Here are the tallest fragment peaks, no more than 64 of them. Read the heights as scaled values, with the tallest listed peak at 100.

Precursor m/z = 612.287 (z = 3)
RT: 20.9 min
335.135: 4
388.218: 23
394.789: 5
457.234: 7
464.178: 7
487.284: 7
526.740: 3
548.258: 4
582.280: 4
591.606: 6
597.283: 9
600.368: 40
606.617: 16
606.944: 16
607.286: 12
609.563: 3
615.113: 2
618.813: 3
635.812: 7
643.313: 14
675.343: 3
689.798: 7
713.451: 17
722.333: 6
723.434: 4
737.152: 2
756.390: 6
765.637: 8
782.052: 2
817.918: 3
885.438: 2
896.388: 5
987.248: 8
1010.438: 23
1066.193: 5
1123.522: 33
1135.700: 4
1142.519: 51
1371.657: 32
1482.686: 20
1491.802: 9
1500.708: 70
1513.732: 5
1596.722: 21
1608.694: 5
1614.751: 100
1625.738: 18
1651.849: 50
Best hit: [Carbamidomethyl]-YNETKPC[Carbamidomethyl]ELADYFK (highly likely, 85%) / something else (less likely, 15%)
Matched intensity: 50%
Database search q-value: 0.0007
Protein: Elicitin (ELI025, A0A0E4BYN6)
Location: 21-34
Precursor neutral mass: 1833.839 Da
Residues the ladder does not order: P6-C7, A10-D11, Y12-K14
Fragment ions: y5 at 643.313 | y6 at 756.390 | y7 at 885.438 | y9 at 1142.519 | y10^2 at 635.812 | y11 at 1371.657 | y12 at 1500.708 | y13 at 1614.751 | b2 at 335.135 | b3 at 464.178 | b11^2 at 689.798 | y12-H2O at 1482.686 | y13-H2O at 1596.722 | precursor-NH3^3 at 606.617

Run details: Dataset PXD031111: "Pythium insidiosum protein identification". The biological source of the sample is Pythium sp. PV So7. Conditions of this sample: strain: Pi-S; material: cell-free culture filtrate; medium: Sabouraud dextrose broth; time: 7 days; treatment: 37 °C (body temperature). The digesting enzyme was trypsin. The spectra were recorded on Bruker Daltonics micrOTOF series.